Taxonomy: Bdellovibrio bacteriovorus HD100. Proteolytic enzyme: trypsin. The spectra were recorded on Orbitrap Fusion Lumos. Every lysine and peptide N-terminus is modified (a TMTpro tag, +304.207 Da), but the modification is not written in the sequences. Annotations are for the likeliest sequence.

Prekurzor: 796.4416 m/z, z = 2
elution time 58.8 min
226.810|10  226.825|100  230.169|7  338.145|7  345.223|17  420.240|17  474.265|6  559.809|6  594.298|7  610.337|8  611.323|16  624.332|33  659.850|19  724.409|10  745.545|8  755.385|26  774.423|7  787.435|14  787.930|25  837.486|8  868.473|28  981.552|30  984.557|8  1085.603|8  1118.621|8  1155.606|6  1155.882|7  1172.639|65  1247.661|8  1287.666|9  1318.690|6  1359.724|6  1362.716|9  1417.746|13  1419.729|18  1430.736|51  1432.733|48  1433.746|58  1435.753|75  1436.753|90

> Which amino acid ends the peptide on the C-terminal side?
Arginine, written R.

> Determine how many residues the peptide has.
Peptide length = 11 residues.

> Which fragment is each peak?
{"int. HEA": 338.145, "y(3)": 345.223, "b(1)": 420.240, "y(4)": 474.265, "b(7)(2+)": 559.809, "y(5)-NH3": 594.298, "y(5)": 611.323, "b(8)(2+)": 624.332, "b(9)(2+)": 659.850, "y(6)": 724.409, "b(4)": 755.385, "precursor-H2O(2+)": 787.435, "precursor-NH3(2+)": 787.930, "y(7)": 837.486, "b(5)": 868.473, "b(6)": 981.552, "y(8)": 984.557, "y(9)": 1085.603, "b(7)": 1118.621, "y(10)-NH3": 1155.606, "y(10)": 1172.639, "b(8)": 1247.661, "b(9)": 1318.690, "b(10)": 1417.746}

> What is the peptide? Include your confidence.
{"DSTFIIHEAVR": "very strong, 99%"}

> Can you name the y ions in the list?
y3, y4, y5, y6, y7, y8, y9 and y10.

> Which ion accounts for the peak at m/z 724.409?
m/z 724.409 represents y(6), namely the last 6 residues (IHEAVR), charge 1+.